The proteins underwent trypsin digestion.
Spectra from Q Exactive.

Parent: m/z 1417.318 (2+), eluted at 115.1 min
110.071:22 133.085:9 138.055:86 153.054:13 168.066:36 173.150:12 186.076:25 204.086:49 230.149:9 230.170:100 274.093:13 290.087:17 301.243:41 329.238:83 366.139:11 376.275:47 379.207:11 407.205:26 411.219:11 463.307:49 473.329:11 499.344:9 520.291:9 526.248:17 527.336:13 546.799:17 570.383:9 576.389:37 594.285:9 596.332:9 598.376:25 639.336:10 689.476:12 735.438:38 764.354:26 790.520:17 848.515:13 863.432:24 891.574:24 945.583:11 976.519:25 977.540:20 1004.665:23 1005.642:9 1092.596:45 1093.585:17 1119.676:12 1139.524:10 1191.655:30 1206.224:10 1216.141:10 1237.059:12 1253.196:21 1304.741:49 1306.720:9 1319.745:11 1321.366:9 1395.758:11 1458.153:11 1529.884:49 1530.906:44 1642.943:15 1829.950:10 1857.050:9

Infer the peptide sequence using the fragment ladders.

The precursor, m/z 1417.318 with charge state 2+, has neutral mass 2832.621 Da.

y ladder from the C-terminus, baseline water + proton = 19.018:
y1 376.275: +357.257 = K(+229.16)
y2 463.307: +87.032 = S
y3 576.389: +113.082 = L/I
y4 689.476: +113.087 = L/I
y5 790.520: +101.044 = T
y6 891.574: +101.054 = T
y7 1004.665: +113.091 = L/I
y8 1119.676: +115.011 = D
y10 1319.745: +200.069 = possibly A + E
y12 1529.884: +210.139 = possibly L/I + P
y(n) 1857.050: +327.166 = a stretch that the mass alone does not identify
From the last y ion to the intact peptide (MH+): 976.58 = a stretch that the mass alone does not identify

The b series goes from the N-terminus, and its starting value is a proton (1.007):
b1 329.238: +328.231 = V with the terminal +229.16
b3 527.336: +198.098 = possibly P + T
b4 598.376: +71.040 = A
b5 735.438: +137.062 = H
b6 848.515: +113.077 = L/I
b8 1092.596: +244.081 = possibly D + E, or M(+15.99) + P
b9 1191.655: +99.059 = V
b10 1304.741: +113.086 = L/I

Given the precursor mass, the b ion at 848.515 and the y ion at 1857.050 break bonds that are 129.07 apart: E
Given the precursor mass, the b ion at 1092.596 and the y ion at 1857.050 break bonds that are 115.01 apart: D

Result: [+229.1629]-V[198.098 Da]AHLEDVL[210.139 Da][200.069 Da]DLTTLLSK[+229.1629], incomplete where a mass is shown. Read L as L or I.

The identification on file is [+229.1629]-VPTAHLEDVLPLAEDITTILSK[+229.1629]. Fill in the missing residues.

The gap of 198.098 is PT, calculated 198.100.
The gap of 210.139 is PL, calculated 210.137.
The gap of 200.069 is AE, calculated 200.080.
Total: 2832.625 Da calculated, 2832.621 Da from the precursor.

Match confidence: 99%
Annotation: 110.07 immonium H, 230.17 intact tag, 301.24 a1+, 329.24 b1+, 376.28 y1+, 407.21 internal PTAH, 463.31 y2+, 499.34 a3+, 526.25 internal PLAED, 527.34 b3+, 570.38 a4+, 576.39 y3+, 598.38 b4+, 639.34 internal PLAEDI, 689.48 y4+, 735.44 b5+, 790.52 y5+, 848.52 b6+, 891.57 y6+, 1004.67 y7+, 1092.60 b8+, 1119.68 y8+, 1191.66 b9+, 1253.20 y21++, 1304.74 b10+, 1319.75 y10+, 1529.88 y12+, 1829.95 b15+, 1857.05 y15+